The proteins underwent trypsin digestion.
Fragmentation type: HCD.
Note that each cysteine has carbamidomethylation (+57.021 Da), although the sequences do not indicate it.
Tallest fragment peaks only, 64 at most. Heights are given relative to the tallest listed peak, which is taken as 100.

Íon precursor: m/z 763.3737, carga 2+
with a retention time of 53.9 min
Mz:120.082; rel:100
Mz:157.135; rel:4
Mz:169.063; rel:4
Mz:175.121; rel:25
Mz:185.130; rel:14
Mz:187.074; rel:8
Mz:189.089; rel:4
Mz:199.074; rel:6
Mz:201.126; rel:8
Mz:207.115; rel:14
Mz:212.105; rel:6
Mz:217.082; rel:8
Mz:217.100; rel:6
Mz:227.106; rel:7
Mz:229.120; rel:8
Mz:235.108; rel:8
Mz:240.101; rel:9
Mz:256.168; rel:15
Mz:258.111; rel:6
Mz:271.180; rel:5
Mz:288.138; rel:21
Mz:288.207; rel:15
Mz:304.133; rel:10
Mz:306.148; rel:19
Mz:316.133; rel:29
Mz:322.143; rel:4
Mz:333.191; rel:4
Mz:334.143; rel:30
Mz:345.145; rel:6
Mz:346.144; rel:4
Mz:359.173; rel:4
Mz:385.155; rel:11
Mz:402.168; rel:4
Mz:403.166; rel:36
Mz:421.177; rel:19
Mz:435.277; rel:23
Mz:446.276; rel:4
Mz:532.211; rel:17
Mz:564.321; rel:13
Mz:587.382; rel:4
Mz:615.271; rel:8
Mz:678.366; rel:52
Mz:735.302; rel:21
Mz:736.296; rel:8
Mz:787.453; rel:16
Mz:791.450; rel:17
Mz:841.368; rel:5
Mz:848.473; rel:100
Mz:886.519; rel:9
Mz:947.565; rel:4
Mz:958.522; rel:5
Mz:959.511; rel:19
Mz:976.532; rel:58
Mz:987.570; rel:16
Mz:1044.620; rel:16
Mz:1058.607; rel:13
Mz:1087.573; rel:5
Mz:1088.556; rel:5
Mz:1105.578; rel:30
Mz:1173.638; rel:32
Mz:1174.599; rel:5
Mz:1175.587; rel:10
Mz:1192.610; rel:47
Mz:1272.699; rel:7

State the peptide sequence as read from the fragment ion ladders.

Precursor m/z = 763.3737, charge = 2+, neutral mass = 1524.733 Da.

y series, C-terminal residue first, counted from water plus a proton (19.018):
y1 175.121: +156.103 = R
y2 288.207: +113.086 = L/I
y3 435.277: +147.070 = F
y4 564.321: +129.044 = E
y5 678.366: +114.045 = N
y6 791.450: +113.084 = L/I
y7 848.473: +57.023 = G
y8 976.532: +128.059 = Q
y9 1105.578: +129.046 = E
y10 1192.610: +87.032 = S
Step from the last y ion to MH+: 333.13 = a gap that may be F + W, or M(+15.99) + W (this step gives no order)

We read the b series from the N-terminus, starting from a proton (1.007):
b(n) 187.074: +186.067 = a gap that may be W, or A + D, or E + G (this step gives no order)
b(n) 334.143: +147.069 = F
b(n) 421.177: +87.034 = S
b(n) 735.302: +314.125 = a gap that may be Q + W (this step gives no order)

That gives <186.067>FSEQGLNEFLR; these steps do not settle the rest. Each L may be isoleucine.

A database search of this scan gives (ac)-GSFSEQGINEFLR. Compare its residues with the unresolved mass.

(ac)-GS accounts for the 186.067 gap (calc. 186.064).
The peptide's calculated mass is 1524.721 Da.

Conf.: 99%
Fragment assignments: 175.12: y1, 288.21: y2, 435.28: y3, 564.32: y4, 678.37: y5, 791.45: y6, 848.47: y7, 976.53: y8, 1105.58: y9, 1192.61: y10, 187.07: b2, 334.14: b3, 421.18: b4, 735.30: b7, 271.18: y2-NH3, 958.52: y8-H2O, 959.51: y8-NH3, 1087.57: y9-H2O, 1088.56: y9-NH3, 1174.60: y10-H2O, 1175.59: y10-NH3, 169.06: b2-H2O, 316.13: b3-H2O, 403.17: b4-H2O, 532.21: b5-H2O, 306.15: a3, 240.10: int(EQ-H2O), 258.11: int(EQ), 304.13: int(SFS-H2O), 322.14: int(SFS), 345.15: int(SEQ), 402.17: int(SEQG), 120.08: Imm-F